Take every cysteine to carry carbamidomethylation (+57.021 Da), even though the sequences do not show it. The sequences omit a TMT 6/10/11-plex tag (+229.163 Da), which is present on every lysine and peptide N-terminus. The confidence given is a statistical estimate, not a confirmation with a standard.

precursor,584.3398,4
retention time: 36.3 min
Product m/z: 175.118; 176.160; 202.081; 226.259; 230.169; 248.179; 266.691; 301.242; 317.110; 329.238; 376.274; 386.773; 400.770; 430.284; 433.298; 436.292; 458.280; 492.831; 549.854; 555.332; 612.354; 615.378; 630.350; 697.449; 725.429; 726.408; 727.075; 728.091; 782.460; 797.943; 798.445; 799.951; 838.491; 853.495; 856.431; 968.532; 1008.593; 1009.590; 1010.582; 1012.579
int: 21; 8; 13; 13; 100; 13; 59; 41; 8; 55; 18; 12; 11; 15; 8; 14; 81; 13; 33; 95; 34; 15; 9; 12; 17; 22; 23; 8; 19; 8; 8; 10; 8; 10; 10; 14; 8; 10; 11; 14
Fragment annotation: nothing assigned
Candidate: unidentified

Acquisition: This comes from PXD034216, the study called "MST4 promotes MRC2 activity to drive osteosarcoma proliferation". The sample under study is from Homo sapiens. Conditions of this sample: strain: SaOS-2; material: osteosarcoma cells; tmt mix: MST4 overexpression and empty vector control, three replicates each. Digestion of the proteins employed trypsin. Instrument: Orbitrap Fusion (fragmentation by HCD).